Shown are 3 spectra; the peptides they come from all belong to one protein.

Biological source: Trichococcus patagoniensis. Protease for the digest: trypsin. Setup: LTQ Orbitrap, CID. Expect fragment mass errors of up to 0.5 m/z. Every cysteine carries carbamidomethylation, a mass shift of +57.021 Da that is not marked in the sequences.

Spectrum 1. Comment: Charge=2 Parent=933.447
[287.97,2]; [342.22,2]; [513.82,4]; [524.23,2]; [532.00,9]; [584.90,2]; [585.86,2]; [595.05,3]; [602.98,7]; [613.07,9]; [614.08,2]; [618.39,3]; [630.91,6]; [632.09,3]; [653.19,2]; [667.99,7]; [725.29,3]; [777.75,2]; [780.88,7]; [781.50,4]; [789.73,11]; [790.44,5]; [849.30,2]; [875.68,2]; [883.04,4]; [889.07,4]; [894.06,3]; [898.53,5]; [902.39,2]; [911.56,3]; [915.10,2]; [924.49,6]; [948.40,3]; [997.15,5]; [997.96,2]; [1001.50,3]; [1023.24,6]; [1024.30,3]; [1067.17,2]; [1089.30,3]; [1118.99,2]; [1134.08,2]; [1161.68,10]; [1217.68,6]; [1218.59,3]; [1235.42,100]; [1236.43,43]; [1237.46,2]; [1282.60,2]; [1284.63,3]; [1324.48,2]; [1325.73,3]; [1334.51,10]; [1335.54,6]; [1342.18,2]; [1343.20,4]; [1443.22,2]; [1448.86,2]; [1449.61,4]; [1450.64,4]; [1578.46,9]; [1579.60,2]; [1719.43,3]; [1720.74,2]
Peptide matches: {"TWEDVPDEIKETFEK": "firm"}
Annotation: b2 287.97 | y4 524.23 | b4 532.00 | a5 602.98 | b5-H2O 613.07 | b5-H2O 13C 614.08 | b5 630.91 | y5 653.19 | y12++ 725.29 | y13++ 789.73 | y8 1023.24 | y8 13C 1024.30 | b9-H2O 1067.17 | y10 1235.42 | y10 13C 1236.43 | b11-H2O 1324.48 | y11 1334.51 | y11 13C 1335.54 | y12 1449.61 | y12 13C 1450.64 | y13 1578.46 | y13 13C 1579.60 | b14 1719.43

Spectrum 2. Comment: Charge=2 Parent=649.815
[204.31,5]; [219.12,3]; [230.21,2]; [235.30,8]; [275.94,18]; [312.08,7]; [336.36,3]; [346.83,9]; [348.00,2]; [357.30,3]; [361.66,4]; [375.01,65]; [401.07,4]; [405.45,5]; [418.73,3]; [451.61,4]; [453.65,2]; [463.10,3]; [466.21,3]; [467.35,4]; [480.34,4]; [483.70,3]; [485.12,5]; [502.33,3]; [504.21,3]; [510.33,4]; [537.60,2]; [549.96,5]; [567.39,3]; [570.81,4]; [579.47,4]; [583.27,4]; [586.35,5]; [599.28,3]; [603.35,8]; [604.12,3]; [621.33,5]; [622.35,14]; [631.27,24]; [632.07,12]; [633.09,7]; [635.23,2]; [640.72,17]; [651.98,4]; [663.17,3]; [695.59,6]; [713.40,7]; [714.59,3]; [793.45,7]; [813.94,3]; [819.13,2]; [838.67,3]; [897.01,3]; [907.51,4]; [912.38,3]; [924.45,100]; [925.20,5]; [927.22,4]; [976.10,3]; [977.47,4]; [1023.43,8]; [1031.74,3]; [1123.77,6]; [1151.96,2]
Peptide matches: {"CDVPLQTYFR": "firm"}
Annotation: b2 275.94 | b3 375.01 | y3 485.12 | prec-H2O++ 640.72 | y7 924.45 | b8 977.47 | y8 1023.43

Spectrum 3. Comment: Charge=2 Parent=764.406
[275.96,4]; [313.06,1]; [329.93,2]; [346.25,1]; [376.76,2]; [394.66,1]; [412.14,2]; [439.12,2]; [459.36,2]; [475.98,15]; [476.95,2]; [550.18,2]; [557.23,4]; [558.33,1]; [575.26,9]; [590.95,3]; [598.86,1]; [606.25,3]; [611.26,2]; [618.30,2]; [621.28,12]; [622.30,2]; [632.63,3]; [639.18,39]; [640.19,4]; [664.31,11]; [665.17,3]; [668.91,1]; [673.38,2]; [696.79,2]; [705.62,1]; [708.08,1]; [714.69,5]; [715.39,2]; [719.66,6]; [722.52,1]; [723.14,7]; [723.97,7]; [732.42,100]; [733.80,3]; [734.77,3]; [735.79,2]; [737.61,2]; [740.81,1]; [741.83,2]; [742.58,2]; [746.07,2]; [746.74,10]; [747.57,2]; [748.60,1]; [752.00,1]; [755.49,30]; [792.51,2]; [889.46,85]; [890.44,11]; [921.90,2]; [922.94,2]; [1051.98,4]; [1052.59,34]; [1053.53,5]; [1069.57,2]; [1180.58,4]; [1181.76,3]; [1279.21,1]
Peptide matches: {"VTM(ox)KYPSVFLNGR": "firm"}
Annotation: b3-H2O 329.93 | b4 475.98 | b4 13C 476.95 | y10++ 590.95 | y5 606.25 | b5-H2O 621.28 | b5 639.18 | b5 13C 640.19 | y11++ 664.31 | prec-H2O++ 755.49 | y8 889.46 | y8 13C 890.44 | y9 1052.59 | y9 13C 1053.53 | b9 1069.57 | y10 1180.58 | y10 13C 1181.76

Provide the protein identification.
Iron-regulated ABC transporter membrane component SufB (C8U37_11210, A0A2T5IIW4).

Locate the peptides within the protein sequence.
TWEDVPDEIKETFEK (90-104), CDVPLQTYFR (193-202), VTMKYPSVFLNGR (294-306).

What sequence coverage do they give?
The peptides cover 38 of the 464 residues, i.e. 8%.